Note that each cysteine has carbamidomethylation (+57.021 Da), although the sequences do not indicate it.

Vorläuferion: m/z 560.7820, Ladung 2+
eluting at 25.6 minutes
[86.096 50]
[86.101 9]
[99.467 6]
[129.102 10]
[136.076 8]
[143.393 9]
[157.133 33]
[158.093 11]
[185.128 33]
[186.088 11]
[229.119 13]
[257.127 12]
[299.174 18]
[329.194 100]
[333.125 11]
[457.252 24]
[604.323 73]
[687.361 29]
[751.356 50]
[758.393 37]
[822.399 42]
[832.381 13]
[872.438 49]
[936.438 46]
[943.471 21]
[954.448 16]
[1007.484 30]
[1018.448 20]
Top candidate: IANAM[+15.9949]FQPGR, secure, 99%
Elemental formula: C48H77N15O14S; Cleavages seen: 7 of 9; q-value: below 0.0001; From protein: RED family protein (TGME49_249360, A0A125YLV9); Organism: Toxoplasma gondii
Explained peaks: 329.194 = y(3)+; 604.323 = y(5)+; 751.356 = y(6)+; 86.096 = L/I immonium; 872.438 = y(8)-CH4SO+; 936.438 = y(8)+; 822.399 = y(7)+; 758.393 = y(7)-CH4SO+; 185.128 = b(2)+; 157.133 = a(2)+; 1007.484 = y(9)+; 687.361 = y(6)-CH4SO+; 457.252 = y(4)+; 943.471 = y(9)-CH4SO+; 299.174 = b(3)+; 257.127 = internal ANA; 186.088 = internal AN; 333.125 = internal NAM[+15.9949]; 158.093 = y(1)-NH3+

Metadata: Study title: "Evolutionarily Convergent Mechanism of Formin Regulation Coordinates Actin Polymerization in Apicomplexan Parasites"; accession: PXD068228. Taxon: Toxoplasma gondii ME49. Conditions of this sample: strain: ME49; extract: in-gel tryptic digest. Peptides were generated by digestion with trypsin. Note that the instrument was Orbitrap Eclipse.